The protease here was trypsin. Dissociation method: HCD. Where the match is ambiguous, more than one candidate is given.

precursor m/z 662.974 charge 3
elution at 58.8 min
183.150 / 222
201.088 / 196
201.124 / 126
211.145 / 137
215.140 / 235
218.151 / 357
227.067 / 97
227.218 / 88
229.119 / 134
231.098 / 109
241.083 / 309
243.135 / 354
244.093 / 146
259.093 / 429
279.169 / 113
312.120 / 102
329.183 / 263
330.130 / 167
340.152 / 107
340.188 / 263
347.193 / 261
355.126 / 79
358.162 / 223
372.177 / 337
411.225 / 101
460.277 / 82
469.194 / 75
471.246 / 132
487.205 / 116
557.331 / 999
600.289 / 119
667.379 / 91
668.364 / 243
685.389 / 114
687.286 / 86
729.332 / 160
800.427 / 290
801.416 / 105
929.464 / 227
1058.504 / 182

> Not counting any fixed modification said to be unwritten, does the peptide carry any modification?
No modifications to list.

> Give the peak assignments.
y2+ at 218.151 | y3+ at 347.193 | y4+ at 460.277 | y5+ at 557.331 | y5++ at 279.169 | y6+ at 685.389 | y8+ at 929.464 | y9+ at 1058.504 | b2+ at 243.135 | b3+ at 372.177 | b4+ at 471.246 | b5+ at 600.289 | b6+ at 729.332 | y2-NH3+ at 201.124 | y3-H2O+ at 329.183 | y6-H2O+ at 667.379 | y6-NH3+ at 668.364 | a2+ at 215.140 | internal PI-CO at 183.150 | internal EA at 201.088 | internal PI at 211.145 | internal EV at 229.119 | internal EE-CO at 231.098 | internal EE-H2O at 241.083 | internal DQ at 244.093 | internal EE at 259.093 | internal EEA-H2O at 312.120 | internal EEA at 330.130 | internal EEV-H2O at 340.152 | internal PIE at 340.188 | internal EEV at 358.162 | internal PIEA at 411.225 | internal EEVE at 487.205

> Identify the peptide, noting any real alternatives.
IEEVEEAEEEDQPIEAK
Posterior probability: 99%
Competing matches: none close

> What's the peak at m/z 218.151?
m/z 218.151 represents y2+, namely the last 2 residues (AK), charge 1+.